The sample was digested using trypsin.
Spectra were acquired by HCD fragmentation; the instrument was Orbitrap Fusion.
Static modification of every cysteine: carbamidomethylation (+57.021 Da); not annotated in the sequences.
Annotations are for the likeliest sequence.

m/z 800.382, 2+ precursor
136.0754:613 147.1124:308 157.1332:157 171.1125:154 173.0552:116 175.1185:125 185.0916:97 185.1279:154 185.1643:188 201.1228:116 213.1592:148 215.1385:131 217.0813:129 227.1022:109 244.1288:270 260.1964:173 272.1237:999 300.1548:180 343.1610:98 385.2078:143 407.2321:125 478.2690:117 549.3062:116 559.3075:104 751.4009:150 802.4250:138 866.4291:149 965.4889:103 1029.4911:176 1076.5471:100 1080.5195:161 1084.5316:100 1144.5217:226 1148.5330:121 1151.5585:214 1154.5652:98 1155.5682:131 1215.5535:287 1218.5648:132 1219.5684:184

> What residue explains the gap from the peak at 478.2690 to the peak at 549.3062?
The spacing comes out at 71.0372. That corresponds to alanine (A), residue mass 71.0371.

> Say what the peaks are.
y1 = 147.1124 | y2 = 260.1964 | y3 = 407.2321 | y4 = 478.2690 | y5 = 549.3062 | y7 = 751.4009 | y8 = 866.4291 | y9 = 1029.4911 | y10 = 1144.5217 | y11 = 1215.5535 | b2 = 173.0552 | b3 = 272.1237 | b4 = 385.2078 | y8-CH4SO = 802.4250 | y9-CH4SO = 965.4889 | y10-CH4SO = 1080.5195 | y11-CH4SO = 1151.5585 | a3 = 244.1288 | internal-IA-CO = 157.1332 | internal-IA = 185.1279 | internal-VI-CO = 185.1643 | internal-VI = 213.1592 | internal-DT = 217.0813 | internal-IAD = 300.1548 | Y immonium = 136.0754

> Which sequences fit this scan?
#1 DGVIADYDTTAAM[Oxidation]LK: confident, 99%